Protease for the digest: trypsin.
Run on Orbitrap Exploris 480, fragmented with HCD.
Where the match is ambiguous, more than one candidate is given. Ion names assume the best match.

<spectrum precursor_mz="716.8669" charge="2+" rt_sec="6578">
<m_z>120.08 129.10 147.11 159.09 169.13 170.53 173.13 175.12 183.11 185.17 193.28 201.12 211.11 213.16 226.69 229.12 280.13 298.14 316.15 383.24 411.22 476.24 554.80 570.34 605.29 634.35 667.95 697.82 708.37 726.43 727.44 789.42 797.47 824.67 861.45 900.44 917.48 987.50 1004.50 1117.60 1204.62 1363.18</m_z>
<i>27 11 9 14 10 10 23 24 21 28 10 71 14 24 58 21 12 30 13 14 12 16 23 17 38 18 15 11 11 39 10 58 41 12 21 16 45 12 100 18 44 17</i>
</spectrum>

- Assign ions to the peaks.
  175.12: y1; 201.12: a2; 211.11: b2-H2O; 229.12: b2; 298.14: b3-H2O; 316.15: b3; 411.22: b4-H2O; 605.29: y5; 789.42: y7; 900.44: y8-NH3; 917.48: y8; 1004.50: y9; 1117.60: y10; 1204.62: y11

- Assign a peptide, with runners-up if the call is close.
  EVSLSQALEDVSR (confident)

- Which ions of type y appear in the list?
  y1, y5, y7, y8, y9, y10 and y11.

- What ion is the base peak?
  The peak at m/z 1004.50 comes from y9, that is, the last 9 residues (SQALEDVSR), charge 1+.